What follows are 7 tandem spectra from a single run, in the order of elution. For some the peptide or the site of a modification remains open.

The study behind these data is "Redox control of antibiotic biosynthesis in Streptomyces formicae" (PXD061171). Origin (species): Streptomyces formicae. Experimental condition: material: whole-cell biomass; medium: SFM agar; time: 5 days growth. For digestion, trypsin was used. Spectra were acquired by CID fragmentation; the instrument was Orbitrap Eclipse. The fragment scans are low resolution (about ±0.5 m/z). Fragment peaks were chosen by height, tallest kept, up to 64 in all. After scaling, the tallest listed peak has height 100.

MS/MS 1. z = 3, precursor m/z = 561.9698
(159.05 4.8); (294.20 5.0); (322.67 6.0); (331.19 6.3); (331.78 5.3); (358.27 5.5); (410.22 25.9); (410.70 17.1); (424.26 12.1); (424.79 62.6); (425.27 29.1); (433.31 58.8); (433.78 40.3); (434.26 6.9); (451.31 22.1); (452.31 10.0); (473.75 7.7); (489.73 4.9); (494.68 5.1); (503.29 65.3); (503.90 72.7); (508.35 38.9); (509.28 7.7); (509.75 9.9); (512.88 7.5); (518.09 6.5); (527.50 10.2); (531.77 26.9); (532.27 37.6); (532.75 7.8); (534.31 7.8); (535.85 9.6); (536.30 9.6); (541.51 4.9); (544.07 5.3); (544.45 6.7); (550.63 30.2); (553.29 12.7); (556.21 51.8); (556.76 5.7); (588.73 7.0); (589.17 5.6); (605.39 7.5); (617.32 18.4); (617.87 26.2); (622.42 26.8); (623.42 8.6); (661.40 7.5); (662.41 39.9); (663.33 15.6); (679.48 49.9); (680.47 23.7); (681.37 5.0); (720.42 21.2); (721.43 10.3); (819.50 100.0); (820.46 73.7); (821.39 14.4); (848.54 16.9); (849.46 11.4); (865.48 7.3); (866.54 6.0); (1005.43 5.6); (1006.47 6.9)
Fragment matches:
ion	m/z
imm W	159.05
b5(2+)	410.22
y5(2+) or y1-H2O	433.31
y1	451.31
b6(2+)	503.29
y2	508.35
y2 M+1	509.28
b7(2+)	531.77
prec-H2O(3+)	556.21
b9(2+)	617.32
y3	622.42
y3 M+1	623.42
y4-H2O	661.40
y4-NH3	662.41
y4-NH3 M+1	663.33
y4	679.48
y4 M+1	680.47
b4	720.42
b4 M+1	721.43
b5	819.50
y5-NH3	848.54
y5-NH3 M+1	849.46
y5	865.48
b6	1005.43
Top candidate: [+304.2071]-DANDVWGNGK[+304.2071]
How sure: firm, 99%
Calculated monoisotopic mass: 1682.8873 Da
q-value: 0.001

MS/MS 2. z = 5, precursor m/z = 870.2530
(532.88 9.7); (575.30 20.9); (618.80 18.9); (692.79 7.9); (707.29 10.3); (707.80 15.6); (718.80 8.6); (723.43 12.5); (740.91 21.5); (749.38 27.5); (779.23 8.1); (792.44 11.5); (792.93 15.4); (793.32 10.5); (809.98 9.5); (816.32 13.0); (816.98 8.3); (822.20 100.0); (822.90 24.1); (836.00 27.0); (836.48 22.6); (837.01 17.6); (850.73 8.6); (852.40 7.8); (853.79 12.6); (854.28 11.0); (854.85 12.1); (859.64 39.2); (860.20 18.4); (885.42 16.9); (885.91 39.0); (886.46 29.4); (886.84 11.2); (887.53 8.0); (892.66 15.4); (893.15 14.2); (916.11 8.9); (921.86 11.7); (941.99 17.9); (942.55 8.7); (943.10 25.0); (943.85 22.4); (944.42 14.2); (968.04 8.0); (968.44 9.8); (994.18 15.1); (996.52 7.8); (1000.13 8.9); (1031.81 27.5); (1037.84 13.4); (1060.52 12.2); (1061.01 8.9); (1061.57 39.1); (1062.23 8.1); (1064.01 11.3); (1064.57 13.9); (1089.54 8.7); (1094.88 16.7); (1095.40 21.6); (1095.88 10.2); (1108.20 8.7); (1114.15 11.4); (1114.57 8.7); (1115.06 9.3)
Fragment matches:
ion	m/z
y5	575.30
b9(2+)	692.79
b20(3+)	822.20
b21(3+)	859.64
b14(2+) or y14(2+)	885.91
y7	1064.57
y18(2+)	1114.15
Top candidate: [+304.2071]-LYVPTRPHDAGGDSYGQTNEIVSFSLATGK[+304.2071]PTSDR at M+2
How sure: fair, 80%
Next best: another sequence or form [speculative, 20%]

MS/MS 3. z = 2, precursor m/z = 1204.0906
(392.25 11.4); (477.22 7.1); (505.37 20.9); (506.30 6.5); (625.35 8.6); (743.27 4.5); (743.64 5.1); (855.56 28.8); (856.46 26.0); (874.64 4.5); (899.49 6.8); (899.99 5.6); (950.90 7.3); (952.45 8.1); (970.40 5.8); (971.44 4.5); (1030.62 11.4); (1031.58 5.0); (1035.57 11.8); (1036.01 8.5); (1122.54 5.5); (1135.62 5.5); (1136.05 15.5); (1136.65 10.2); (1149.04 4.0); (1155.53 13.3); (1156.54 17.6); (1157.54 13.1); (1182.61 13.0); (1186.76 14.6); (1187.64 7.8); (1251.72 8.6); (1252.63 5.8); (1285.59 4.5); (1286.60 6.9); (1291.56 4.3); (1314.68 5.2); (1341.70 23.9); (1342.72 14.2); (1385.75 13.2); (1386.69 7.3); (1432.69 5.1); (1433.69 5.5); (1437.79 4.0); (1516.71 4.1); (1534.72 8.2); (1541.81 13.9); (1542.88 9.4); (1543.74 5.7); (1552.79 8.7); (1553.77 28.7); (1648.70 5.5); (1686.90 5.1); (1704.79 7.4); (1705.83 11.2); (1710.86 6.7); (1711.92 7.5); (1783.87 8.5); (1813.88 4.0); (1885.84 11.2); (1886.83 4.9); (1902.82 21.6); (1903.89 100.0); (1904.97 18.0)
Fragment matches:
ion	m/z
b1	392.25
a2	477.22
b2	505.37
b2 M+1	506.30
y5	625.35
y7	855.56
b6	874.64
y8	970.40
y8 M+1	971.44
b8	1122.54
y9	1156.54
y9 M+1	1157.54
b9	1251.72
b9 M+1	1252.63
y10	1285.59
y11	1432.69
y11 M+1	1433.69
b10	1437.79
y12-NH3	1516.71
b11-H2O	1534.72
b11	1552.79
y14-H2O	1686.90
y14	1704.79
y16-NH3	1885.84
y16-NH3 M+1	1886.83
y16	1902.82
Top candidate: [+304.2071]-SIPTGNTFEWDTESTYVR
How sure: firm, 99%
Calculated monoisotopic mass: 2406.1664 Da
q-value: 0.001

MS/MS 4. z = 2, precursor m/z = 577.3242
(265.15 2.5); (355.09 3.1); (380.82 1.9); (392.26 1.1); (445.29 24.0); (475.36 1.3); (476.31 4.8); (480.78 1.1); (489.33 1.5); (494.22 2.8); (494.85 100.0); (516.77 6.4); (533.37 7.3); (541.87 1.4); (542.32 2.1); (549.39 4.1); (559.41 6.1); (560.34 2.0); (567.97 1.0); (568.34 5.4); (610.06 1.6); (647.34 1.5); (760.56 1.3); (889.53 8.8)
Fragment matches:
ion	m/z
y2	265.15
b1	392.26
b3-H2O	542.32
b3	560.34
prec-H2O(2+)	568.34
b5	760.56
b6	889.53
Top candidate: [+304.2071]-SPASLEVF
How sure: good, 90%
Calculated monoisotopic mass: 1152.6351 Da
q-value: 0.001

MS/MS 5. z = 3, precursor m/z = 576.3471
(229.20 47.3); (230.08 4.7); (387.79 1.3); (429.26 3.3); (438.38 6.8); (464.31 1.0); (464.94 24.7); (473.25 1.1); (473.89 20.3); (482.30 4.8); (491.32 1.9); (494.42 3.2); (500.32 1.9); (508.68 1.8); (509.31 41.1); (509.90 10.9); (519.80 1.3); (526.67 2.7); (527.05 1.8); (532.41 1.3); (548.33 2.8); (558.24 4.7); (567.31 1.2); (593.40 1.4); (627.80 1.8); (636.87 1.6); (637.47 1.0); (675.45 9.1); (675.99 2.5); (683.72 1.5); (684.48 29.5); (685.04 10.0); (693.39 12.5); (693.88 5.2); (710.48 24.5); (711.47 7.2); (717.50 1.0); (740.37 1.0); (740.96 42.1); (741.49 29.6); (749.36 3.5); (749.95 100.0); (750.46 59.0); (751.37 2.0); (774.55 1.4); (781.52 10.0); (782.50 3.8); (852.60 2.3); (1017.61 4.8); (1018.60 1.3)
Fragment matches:
ion	m/z
y2	229.20
b7-H2O(2+)	464.94
b7(2+)	473.89
b8(2+)	509.31
b12-H2O(2+)	684.48
b12(2+)	693.39
y7	710.48
y7 M+1	711.47
b13-H2O(2+)	740.96
b13(2+)	749.95
y8	781.52
y8 M+1	782.50
y9	852.60
b8	1017.61
b8 M+1	1018.60
Top candidate: [+304.2071]-LADLGTAAPASLIPL
How sure: good, 90%
Calculated monoisotopic mass: 1726.0201 Da
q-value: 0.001

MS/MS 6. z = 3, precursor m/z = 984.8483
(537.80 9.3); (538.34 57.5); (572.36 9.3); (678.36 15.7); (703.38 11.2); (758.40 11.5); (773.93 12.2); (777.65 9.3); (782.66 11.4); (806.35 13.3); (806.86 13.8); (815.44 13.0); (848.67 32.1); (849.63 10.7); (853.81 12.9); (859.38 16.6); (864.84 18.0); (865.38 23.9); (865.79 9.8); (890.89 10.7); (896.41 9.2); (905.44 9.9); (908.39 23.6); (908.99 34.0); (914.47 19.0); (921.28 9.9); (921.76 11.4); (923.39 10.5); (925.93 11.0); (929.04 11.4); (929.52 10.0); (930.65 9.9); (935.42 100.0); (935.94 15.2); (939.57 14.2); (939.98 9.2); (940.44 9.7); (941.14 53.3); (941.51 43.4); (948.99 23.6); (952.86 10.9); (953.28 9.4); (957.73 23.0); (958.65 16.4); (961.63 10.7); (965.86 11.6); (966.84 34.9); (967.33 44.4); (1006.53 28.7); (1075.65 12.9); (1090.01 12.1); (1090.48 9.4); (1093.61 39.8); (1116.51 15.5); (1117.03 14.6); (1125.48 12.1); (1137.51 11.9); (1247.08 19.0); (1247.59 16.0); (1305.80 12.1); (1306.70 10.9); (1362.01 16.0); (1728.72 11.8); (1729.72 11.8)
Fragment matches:
ion	m/z
b3	678.36
y6	703.38
b12(2+)	758.40
b4	777.65
b13(2+)	815.44
b5	848.67
b5 M+1	849.63
b6	905.44
b14(2+)	908.99
b7	1006.53
b8-H2O	1075.65
b17(2+)	1090.01
b8	1093.61
b18-H2O(2+)	1116.51
b18(2+)	1125.48
y10	1137.51
b20(2+)	1247.08
b10	1305.80
b10 M+1	1306.70
b22(2+)	1362.01
Top candidate: [+304.2071]-IFLVAGTSPDPINWFDTANETQVL
How sure: good, 90%
Calculated monoisotopic mass: 2951.5241 Da
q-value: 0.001

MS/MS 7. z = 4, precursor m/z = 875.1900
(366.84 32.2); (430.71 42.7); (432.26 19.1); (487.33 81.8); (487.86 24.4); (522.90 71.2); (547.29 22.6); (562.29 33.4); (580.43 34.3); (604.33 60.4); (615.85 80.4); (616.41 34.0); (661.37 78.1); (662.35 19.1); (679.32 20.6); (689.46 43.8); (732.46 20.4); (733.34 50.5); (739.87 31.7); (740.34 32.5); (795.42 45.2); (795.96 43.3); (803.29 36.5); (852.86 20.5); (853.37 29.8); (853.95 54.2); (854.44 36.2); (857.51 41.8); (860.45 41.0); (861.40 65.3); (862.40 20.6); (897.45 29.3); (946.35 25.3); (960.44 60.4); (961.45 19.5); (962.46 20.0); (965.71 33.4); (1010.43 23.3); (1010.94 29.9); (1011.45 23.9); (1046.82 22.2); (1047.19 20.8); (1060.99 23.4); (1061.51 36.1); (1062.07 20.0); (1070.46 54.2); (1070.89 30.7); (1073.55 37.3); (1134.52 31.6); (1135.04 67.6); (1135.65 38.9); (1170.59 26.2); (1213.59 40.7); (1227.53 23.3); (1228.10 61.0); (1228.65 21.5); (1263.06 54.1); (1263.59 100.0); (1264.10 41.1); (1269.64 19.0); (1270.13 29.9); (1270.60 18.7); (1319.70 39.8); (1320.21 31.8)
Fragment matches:
ion	m/z
y4	432.26
y5	547.29
b3	562.29
y6	604.33
b4	661.37
b4 M+1	662.35
y13(2+)	679.32
b5	732.46
y7	733.34
y16(2+)	853.37
b6	860.45
y8	861.40
y8 M+1	862.40
b15(2+)	897.45
y18(2+)	946.35
y9	960.44
y9 M+1	961.45
y19(2+)	1010.94
y20(2+)	1060.99
y10	1073.55
y21(2+)	1135.04
b21(2+)	1213.59
y23(2+)	1227.53
y24(2+)	1263.59
b22(2+)	1270.13
Top candidate: [+304.2071]-DAAVAQLADAFTEVSFEAGQVIVQEGDAADR
How sure: firm, 99%
Calculated monoisotopic mass: 3496.7283 Da
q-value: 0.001